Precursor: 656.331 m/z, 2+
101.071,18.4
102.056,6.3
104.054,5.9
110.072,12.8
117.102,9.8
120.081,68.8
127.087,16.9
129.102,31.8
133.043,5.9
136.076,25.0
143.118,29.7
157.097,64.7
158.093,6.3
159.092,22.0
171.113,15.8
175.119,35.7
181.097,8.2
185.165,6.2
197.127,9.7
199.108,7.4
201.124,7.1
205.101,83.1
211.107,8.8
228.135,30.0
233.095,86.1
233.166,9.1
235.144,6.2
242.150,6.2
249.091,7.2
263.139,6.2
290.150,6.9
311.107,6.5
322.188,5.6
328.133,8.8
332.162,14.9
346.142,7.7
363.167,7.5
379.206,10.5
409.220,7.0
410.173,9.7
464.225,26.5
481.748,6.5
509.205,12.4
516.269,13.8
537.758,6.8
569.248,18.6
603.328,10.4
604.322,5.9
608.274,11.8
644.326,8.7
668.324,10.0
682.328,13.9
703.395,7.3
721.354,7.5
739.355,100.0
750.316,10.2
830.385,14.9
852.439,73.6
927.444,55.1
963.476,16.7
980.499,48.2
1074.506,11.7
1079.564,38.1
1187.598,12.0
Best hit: TMVQLGLC[Carbamidomethyl]SFR
Confidence in the match: very high
Not ruled out: -
Chemical formula: C56H94N16O16S2
Species: Dreissena polymorpha
Observed mass: 1310.647 Da
Order not fixed by the main ion series: T1-M2
Assignments:
y6 739.355
b2 233.095
a2 205.101
y7 852.439
immonium F 120.081
y8 980.499
y9 1079.564
y1 175.119
int. VQ 228.135
int. LG-CO 143.118
y4 569.248
immonium Q 101.071
y8-NH3 963.476
int. LG 171.113
b3 332.162
y5 682.328
y3 409.220
y8-H2O++ 481.748
y1-NH3 158.093
int. QL 242.150
immonium M 104.054
immonium C(cam) 133.043
y2 322.188

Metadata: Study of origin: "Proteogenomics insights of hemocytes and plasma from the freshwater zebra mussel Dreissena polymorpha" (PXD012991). The sample under study is from Dreissena polymorpha. The protease used was trypsin. Acquired on Q Exactive.